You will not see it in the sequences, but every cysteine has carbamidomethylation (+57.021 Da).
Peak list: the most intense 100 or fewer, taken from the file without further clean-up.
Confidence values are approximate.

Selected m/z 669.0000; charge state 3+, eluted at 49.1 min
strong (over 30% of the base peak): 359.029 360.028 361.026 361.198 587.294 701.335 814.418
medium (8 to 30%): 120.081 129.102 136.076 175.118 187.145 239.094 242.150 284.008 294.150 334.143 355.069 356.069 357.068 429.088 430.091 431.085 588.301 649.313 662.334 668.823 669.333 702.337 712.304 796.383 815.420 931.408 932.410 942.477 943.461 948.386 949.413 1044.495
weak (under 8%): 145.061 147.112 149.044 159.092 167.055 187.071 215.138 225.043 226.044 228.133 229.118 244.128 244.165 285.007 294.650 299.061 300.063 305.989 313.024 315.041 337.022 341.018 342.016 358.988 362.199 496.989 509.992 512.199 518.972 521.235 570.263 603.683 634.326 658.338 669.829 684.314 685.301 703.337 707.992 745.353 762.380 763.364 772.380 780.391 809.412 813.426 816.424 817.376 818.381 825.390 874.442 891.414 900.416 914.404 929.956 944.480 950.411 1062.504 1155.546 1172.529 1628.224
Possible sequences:
1) EGLEDKYNLQLNPEWR picked at isotope +1: 0.90
Modified residues: none
Chemical formula: C89H134N24O29
Calculated mass: 2002.9749 Da
Backbone bonds with an ion: 7 of 15
Protein: PIH1 domain-containing protein 1 (PIH1D1, Q9NWS0)
Observed mass: 2003.978 Da (M+1 peak)
Residues whose order the peaks leave open: E1-G2, L3-L9, P13-E14
Identified fragments:
136.076,immonium Y
159.092,immonium W
175.118,y1
187.071,b2
228.133,int. NL
242.150,int. LQ
244.128,int. DK
294.150,y4^2
294.650,y4^2 iso1
361.198,y2
362.199,y2 iso1
521.235,int. DKYN
570.263,y4-NH3
587.294,y4
588.301,y4 iso1
684.314,y5-NH3
701.335,y5
702.337,y5 iso1
703.337,y5 iso2
814.418,y6
815.420,y6 iso1
816.424,y6 iso2
817.376,b7-H2O
818.381,b7-H2O iso1
931.408,b8-H2O
932.410,b8-H2O iso1
942.477,y7
1044.495,b9-H2O
1062.504,b9

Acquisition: The sample was obtained from Homo sapiens. Proteolytic enzyme: trypsin. Spectra were acquired by HCD fragmentation.